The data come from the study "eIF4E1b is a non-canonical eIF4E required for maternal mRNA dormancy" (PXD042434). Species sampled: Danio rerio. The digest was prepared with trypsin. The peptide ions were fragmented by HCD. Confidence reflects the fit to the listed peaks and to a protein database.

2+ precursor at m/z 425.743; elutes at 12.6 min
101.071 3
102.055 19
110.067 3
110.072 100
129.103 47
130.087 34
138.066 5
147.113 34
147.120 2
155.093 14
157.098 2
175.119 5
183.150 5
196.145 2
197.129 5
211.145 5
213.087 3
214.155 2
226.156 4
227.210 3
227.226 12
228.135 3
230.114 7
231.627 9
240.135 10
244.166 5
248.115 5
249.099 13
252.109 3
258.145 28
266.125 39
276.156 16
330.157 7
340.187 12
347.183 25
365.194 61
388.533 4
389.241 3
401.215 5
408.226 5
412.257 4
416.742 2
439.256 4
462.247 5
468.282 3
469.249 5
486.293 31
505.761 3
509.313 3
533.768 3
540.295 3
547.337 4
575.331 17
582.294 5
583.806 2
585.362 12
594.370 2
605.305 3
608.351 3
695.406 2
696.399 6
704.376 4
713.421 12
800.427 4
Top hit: HQVPIEK (high, 99%)
PTMs: none
Elemental formula: C38H63N11O11
Matched intensity: 80%
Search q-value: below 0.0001
Protein match: DNA topoisomerase I, mitochondrial isoform X1 (top1mt, A0AC58IQ20)
Species: Danio rerio
Precursor neutral mass: 849.471 Da
Order taken from the database: none
Interpreted peaks: 110.07 imm(H); 365.19 b3; 129.10 y1-H2O; 266.13 b2; 130.09 y1-NH3; 147.11 y1; 486.29 y4; 258.15 y2-H2O; 347.18 b3-H2O; 102.06 imm(E); 575.33 b5; 276.16 y2; 249.10 b2-NH3; 340.19 int(PIE); 713.42 y6; 585.36 y5; 231.63 b4 2+; 696.40 y6-NH3; 183.15 int(PI-CO); 462.25 b4; 197.13 int(VP); 248.12 b2-H2O; 211.15 int(PI); 547.34 a5; 704.38 b6; 439.26 int(VPIE); 228.14 int(QV); 468.28 y4-H2O; 101.07 imm(Q); 389.24 y3; 695.41 y6-H2O; 416.74 precursor-H2O 2+